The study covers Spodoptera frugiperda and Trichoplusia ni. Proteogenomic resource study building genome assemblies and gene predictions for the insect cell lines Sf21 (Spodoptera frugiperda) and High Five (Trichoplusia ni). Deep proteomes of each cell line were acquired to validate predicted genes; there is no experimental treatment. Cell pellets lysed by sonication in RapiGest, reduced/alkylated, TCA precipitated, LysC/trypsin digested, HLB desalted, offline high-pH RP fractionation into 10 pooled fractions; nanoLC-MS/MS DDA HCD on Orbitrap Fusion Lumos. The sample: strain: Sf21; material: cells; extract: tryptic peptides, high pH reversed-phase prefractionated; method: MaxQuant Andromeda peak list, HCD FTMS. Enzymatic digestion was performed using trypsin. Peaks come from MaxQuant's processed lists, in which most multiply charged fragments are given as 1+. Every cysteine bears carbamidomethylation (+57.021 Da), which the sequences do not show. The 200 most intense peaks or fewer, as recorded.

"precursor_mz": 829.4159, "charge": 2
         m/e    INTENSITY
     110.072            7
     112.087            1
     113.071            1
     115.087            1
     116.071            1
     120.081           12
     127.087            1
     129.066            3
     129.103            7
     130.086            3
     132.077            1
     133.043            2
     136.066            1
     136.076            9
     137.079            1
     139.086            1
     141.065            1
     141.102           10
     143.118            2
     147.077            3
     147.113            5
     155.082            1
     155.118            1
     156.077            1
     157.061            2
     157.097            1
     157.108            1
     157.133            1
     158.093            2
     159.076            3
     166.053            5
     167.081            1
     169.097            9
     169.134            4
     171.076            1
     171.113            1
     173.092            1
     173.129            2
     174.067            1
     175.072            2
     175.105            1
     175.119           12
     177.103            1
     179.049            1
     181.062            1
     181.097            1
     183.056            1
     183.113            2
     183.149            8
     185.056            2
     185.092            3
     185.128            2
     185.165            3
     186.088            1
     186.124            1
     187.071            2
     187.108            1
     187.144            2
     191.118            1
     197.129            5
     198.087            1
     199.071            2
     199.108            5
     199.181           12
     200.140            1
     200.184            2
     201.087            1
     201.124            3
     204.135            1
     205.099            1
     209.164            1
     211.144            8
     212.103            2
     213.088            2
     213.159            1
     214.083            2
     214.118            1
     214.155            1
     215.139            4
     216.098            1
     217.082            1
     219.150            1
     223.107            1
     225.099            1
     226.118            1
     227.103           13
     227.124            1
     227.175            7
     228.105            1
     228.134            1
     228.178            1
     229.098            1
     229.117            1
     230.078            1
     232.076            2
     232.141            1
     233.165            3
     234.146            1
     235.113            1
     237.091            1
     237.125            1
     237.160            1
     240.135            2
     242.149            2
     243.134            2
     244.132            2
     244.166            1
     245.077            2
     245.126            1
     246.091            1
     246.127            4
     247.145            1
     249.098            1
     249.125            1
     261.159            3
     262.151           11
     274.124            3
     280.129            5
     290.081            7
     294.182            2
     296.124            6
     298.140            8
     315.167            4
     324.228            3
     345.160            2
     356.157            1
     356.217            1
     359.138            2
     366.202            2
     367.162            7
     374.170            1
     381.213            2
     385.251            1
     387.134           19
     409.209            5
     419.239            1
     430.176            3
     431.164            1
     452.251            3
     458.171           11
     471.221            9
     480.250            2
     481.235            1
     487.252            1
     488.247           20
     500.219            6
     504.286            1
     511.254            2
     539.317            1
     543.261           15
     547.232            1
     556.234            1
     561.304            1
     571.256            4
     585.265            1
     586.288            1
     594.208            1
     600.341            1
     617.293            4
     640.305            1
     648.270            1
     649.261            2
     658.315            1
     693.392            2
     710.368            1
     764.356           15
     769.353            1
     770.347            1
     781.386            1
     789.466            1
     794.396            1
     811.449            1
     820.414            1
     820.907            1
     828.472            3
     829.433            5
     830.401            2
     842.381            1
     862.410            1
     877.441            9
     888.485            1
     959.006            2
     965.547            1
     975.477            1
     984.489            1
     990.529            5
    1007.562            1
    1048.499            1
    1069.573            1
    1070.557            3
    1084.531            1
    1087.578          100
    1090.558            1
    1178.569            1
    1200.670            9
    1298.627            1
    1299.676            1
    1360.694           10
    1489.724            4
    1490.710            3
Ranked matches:
- APECLPLIFEPESR, probability 0.99
Modifications: only the fixed ones
Calculated monoisotopic mass: 1656.8181 Da
Mass error: -0.5 ppm
Cleavages seen: 11 of 13
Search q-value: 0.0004
Order not shown by the fragments: A1-P2, P11-E12
Interpreted peaks: [(112.087, "R-NH3 immonium"), (120.081, "F immonium"), (133.043, "C(cam) immonium"), (141.102, "a2"), (157.108, "y1-H2O"), (158.093, "y1-NH3"), (169.097, "b2"), (175.119, "y1"), (183.149, "LP-CO internal"), (199.071, "ES-H2O internal"), (199.108, "PE-CO internal"), (199.181, "LI-CO internal"), (200.184, "LI-CO internal isotope"), (211.144, "LP internal"), (217.082, "ES internal"), (227.103, "PE internal"), (227.175, "LI internal"), (228.105, "PE internal isotope"), (228.178, "LI internal isotope"), (233.165, "IF-CO internal"), (245.126, "y2-NH3"), (246.127, "CL-CO internal"), (261.159, "IF internal"), (262.151, "y2"), (274.124, "CL internal"), (280.129, "b3-H2O"), (290.081, "EC internal"), (298.140, "b3"), (324.228, "LPL internal"), (374.170, "y3-NH3"), (387.134, "PEC internal"), (430.176, "a4"), (458.171, "b4"), (471.221, "y4-NH3"), (487.252, "y8-NH3 2+"), (488.247, "y4"), (500.219, "PECL internal"), (543.261, "a5"), (571.256, "b5"), (600.341, "PLIFE internal"), (617.293, "y5"), (764.356, "y6"), (781.386, "b7"), (820.414, "precursor-H2O 2+"), (877.441, "y7"), (990.529, "y8"), (1069.573, "y9-H2O"), (1070.557, "y9-NH3"), (1087.578, "y9"), (1200.670, "y10"), (1360.694, "y11"), (1489.724, "y12")]